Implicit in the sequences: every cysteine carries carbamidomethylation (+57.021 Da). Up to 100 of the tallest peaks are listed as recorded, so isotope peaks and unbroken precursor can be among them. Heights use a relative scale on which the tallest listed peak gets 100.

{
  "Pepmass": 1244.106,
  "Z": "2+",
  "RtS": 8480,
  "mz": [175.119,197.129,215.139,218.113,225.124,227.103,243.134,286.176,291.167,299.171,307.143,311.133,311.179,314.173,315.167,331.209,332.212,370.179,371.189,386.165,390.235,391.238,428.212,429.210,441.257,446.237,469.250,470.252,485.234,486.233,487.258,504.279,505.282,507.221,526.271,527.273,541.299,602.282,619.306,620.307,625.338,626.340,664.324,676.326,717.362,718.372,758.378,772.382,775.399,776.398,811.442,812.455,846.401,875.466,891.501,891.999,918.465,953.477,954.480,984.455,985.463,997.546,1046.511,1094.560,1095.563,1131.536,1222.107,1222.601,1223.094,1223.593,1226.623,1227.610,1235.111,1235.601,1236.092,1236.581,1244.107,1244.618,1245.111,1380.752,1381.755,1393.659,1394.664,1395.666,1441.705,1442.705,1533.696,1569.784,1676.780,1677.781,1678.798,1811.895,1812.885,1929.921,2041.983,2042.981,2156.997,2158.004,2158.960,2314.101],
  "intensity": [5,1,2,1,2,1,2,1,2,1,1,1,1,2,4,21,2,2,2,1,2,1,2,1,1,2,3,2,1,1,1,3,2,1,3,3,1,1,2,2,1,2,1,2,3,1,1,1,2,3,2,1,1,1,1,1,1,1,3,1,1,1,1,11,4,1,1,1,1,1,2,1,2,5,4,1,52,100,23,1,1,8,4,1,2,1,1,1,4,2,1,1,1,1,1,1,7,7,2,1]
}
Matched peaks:
y1 +R 175.12
y3 +GV 331.21
y4 +D 446.24
y6 +TE 676.33
y9 +QLE 1046.51
y12 +AFE 1393.66
y15 +PAD 1676.78
b2 +(+42.01)-SI 243.13
b3 +A 314.17
b4 +N 428.21
b5 +L 541.30
b7 +NR 811.44
b10 +PAD 1094.56
b13 +AFE 1441.71
b16 +QLE 1811.90
b18 +TE 2041.98
b19 +D 2157.00
b2-H2O 225.12
a2 215.14
a3 286.18
prec-H2O++ 1235.11
prec-NH3++ 1235.60
prec++ 1244.11
int. IAN 299.17
y3 isotope 332.21
b10 isotope 1095.56
prec-NH3++ isotope 1236.09
prec++ isotope 1244.62
prec++ 2nd isotope 1245.11
y12 isotope 1394.66
y12 2nd isotope 1395.67
b13 isotope 1442.71
y15 isotope 1677.78
y15 2nd isotope 1678.80
b16 isotope 1812.89
b18 isotope 2042.98
b19 isotope 2158.00
Top hit: (+42.01)-SIANLNRPADAFEQLETEDGVR
Confidence in the match: 0.90
PTMs: acetylation on the N-terminus
Matched intensity: 78%
Bonds covered: 11 of 21
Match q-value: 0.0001
Protein match: SUI1 domain-containing protein (eif-1, Q967F1)
Protein positions: 2-23
Organism: Caenorhabditis elegans
Observed mass: 2486.197 Da

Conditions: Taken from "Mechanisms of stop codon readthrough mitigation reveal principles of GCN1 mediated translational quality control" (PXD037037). Organisms in this study: Caenorhabditis elegans and Homo sapiens. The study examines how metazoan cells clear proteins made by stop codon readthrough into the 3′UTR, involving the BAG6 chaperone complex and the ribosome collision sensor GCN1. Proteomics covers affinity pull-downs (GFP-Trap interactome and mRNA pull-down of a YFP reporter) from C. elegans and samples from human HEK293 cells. Peptides were generated by digestion with trypsin. Run on Q Exactive HF, fragmented with HCD.